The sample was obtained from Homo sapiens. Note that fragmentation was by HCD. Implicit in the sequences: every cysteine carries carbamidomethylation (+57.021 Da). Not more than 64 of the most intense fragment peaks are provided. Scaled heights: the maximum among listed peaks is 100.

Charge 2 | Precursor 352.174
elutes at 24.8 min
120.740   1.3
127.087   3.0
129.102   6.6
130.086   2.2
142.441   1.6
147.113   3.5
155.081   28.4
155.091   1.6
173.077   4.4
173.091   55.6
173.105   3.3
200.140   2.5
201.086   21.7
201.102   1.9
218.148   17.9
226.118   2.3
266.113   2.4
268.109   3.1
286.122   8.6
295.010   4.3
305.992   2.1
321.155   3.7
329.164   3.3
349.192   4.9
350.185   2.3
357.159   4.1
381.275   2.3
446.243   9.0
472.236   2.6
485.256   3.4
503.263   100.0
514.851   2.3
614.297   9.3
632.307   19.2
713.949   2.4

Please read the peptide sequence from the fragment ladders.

The precursor's neutral mass is 702.333 Da, given m/z 352.174 and charge 2+.

The y series goes from the C-terminus, and its starting value is water plus a proton (19.018):
y1 147.113: +128.095 = K
y2 218.148: +71.035 = A
y3 349.192: +131.044 = M
y4 446.243: +97.051 = P
y5 503.263: +57.020 = G
y6 632.307: +129.044 = E
Step from the last y ion to MH+: 71.03 = A

Result: AEGPMAK, 702.337 Da (calculated).

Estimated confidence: firm, 99%
Peaks accounted for: 503.263 is y5, 173.091 is a2, 155.081 is internal GP, 201.086 is b2, 632.307 is y6, 218.148 is y2, 614.297 is y6-H2O, 446.243 is y4, 286.122 is internal GPM, 129.102 is y1-H2O, 349.192 is y3, 357.159 is internal GPMA, 147.113 is y1, 127.087 is internal GP-CO, 200.140 is y2-H2O, 130.086 is y1-NH3